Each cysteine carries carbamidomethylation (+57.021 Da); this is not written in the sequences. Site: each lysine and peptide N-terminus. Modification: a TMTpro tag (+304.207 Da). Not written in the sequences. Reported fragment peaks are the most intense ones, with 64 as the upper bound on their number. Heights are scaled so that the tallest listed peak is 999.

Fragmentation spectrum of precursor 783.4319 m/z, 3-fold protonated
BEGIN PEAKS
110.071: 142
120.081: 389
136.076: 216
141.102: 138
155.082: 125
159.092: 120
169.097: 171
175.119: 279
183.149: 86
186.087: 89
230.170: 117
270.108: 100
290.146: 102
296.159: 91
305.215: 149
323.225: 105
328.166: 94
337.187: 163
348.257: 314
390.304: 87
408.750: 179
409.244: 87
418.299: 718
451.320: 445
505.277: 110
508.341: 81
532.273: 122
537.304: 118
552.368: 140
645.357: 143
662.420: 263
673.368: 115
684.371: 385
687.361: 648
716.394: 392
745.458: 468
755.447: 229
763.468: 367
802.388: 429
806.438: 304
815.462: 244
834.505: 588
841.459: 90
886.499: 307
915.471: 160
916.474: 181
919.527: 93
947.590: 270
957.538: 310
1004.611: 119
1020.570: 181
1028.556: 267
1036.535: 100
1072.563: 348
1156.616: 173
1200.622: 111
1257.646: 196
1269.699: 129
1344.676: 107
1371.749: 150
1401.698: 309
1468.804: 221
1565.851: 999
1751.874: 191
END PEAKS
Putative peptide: LPFTALGSGQDAAVALLEDR, 99%
Precursor mass error: +1.3 ppm
Matched intensity: 44%
Labelled peaks:
BEGIN PEAKS
110.071: 142 "n/a"
120.081: 389 "imm(F)"
136.076: 216 "n/a"
141.102: 138 "n/a"
155.082: 125 "n/a"
159.092: 120 "n/a"
169.097: 171 "n/a"
175.119: 279 "y1"
183.149: 86 "n/a"
186.087: 89 "internal-GQ"
230.170: 117 "n/a"
270.108: 100 "n/a"
290.146: 102 "y2"
296.159: 91 "n/a"
305.215: 149 "cleaved tag"
323.225: 105 "n/a"
328.166: 94 "n/a"
337.187: 163 "n/a"
348.257: 314 "n/a"
390.304: 87 "a1"
408.750: 179 "n/a"
409.244: 87 "n/a"
418.299: 718 "b1"
451.320: 445 "n/a"
505.277: 110 "n/a"
508.341: 81 "n/a"
532.273: 122 "y4"
537.304: 118 "n/a"
552.368: 140 "n/a"
645.357: 143 "y5"
662.420: 263 "b3"
673.368: 115 "n/a"
684.371: 385 "n/a"
687.361: 648 "n/a"
716.394: 392 "y6"
745.458: 468 "b4-H2O"
755.447: 229 "n/a"
763.468: 367 "b4"
802.388: 429 "n/a"
806.438: 304 "n/a"
815.462: 244 "y7"
834.505: 588 "b5"
841.459: 90 "n/a"
886.499: 307 "y8"
915.471: 160 "n/a"
916.474: 181 "n/a"
919.527: 93 "n/a"
947.590: 270 "b6"
957.538: 310 "y9"
1004.611: 119 "b7"
1020.570: 181 "n/a"
1028.556: 267 "n/a"
1036.535: 100 "n/a"
1072.563: 348 "y10"
1156.616: 173 "n/a"
1200.622: 111 "y11"
1257.646: 196 "y12"
1269.699: 129 "n/a"
1344.676: 107 "y13"
1371.749: 150 "n/a"
1401.698: 309 "y14"
1468.804: 221 "n/a"
1565.851: 999 "n/a"
1751.874: 191 "n/a"
END PEAKS

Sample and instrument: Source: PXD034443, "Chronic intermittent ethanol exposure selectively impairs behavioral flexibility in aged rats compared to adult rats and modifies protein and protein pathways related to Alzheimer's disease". Derived from Rattus norvegicus. Sample details: material: hippocampus; time: young adult (8 weeks old at start); tmt mix: ethanol gavage and water gavage rats; fraction: 8. The digesting enzyme was trypsin. MS/MS acquired on Q Exactive HF.